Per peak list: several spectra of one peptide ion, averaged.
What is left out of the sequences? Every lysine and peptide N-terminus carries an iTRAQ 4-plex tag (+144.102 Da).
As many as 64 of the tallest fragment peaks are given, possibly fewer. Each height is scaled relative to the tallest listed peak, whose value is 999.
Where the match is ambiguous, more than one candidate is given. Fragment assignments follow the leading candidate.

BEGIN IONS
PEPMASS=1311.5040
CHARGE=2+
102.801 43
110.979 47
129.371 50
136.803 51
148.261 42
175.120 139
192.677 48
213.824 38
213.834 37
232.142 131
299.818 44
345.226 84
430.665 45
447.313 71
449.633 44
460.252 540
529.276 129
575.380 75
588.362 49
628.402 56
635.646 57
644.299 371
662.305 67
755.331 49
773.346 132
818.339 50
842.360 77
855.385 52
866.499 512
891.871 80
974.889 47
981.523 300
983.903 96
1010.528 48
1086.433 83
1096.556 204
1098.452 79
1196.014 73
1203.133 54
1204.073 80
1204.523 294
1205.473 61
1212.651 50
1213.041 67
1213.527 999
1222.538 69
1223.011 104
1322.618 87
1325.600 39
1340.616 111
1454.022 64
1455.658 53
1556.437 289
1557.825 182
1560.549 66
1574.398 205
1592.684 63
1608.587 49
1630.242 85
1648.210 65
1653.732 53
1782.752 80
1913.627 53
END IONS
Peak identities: 175.120 y(1), 232.142 b(1), 345.226 b(2), 447.313 y(2), 460.252 b(3), 529.276 b(4)-H3PO4, 575.380 y(3), 644.299 b(5)-H3PO4, 662.305 y(9)-NH3²⁺, 773.346 b(6)-H3PO4, 866.499 y(5), 891.871 y(13)-H3PO4²⁺, 981.523 y(6), 1096.556 y(7), 1322.618 y(9)-H2O, 1340.616 y(9), 1455.658 y(10), 1653.732 y(12)-H3PO4, 1782.752 y(13)-H3PO4
Best hit: SLDS[+79.9663]DES[+79.9663]EDEDDDYQQKR (prob. 0.99)
Modifications: phosphorylation on S4 and phosphorylation on S7
Elemental formula: C93[13C]6H154N26[15N]2O51P2
Intensity explained: 43%
Cleavages seen: 11 of 17
Protein: 28 kDa heat- and acid-stable phosphoprotein (Pdap1, Q3UHX2)
Position in protein: 57-74
Taxon: Mus musculus
Order taken from the database: S4-E8, E10-D11, Y14-Q15

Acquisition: This sample is of Mus musculus origin. Fragmentation: HCD.